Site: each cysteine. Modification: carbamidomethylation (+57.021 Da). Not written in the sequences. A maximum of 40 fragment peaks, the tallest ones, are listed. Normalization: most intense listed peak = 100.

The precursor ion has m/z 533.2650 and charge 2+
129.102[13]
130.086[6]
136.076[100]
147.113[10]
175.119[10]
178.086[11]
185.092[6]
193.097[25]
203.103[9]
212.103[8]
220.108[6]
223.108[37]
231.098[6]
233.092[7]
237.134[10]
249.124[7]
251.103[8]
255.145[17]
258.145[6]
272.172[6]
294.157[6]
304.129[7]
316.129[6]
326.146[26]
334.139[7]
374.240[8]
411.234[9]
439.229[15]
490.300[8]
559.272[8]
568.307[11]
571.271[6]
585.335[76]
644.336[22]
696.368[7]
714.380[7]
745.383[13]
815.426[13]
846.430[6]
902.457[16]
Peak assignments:
| m/z | ion |
|---|---|
| 147.113 | y1 +K |
| 374.240 | y3 +NL |
| 585.335 | y5 +PN |
| 714.380 | y6 +E |
| 815.426 | y7 +T |
| 902.457 | y8 +S |
| 251.103 | b2 +YS |
| 129.102 | y1-H2O |
| 130.086 | y1-NH3 |
| 568.307 | y5-NH3 |
| 696.368 | y6-H2O |
| 233.092 | b2-H2O |
| 334.139 | b3-H2O |
| 223.108 | a2 |
| 203.103 | int(TE-CO) |
| 212.103 | int(PN) |
| 231.098 | int(TE) |
| 326.146 | int(PNN) |
| 439.229 | int(PNNL) |
| 136.076 | Y immonium |
Candidates:
- YSTEPNNLK 99%
Error: +1.5 ppm
Explained intensity: 67%
From protein: Large ribosomal subunit protein eL28 (RPL28, P46779)
Taxon: Homo sapiens
Order not fixed by the main ion series: P5-N6, N7-L8

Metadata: Species of origin: Homo sapiens. Experimental condition: clinical group: histologically normal; time: fetal; material: placenta; extract: basic reversed-phase peptide fractionation; method: basic reversed-phase fractionation, LTQ Orbitrap Elite; fraction: 05. Peptides were fragmented with HCD.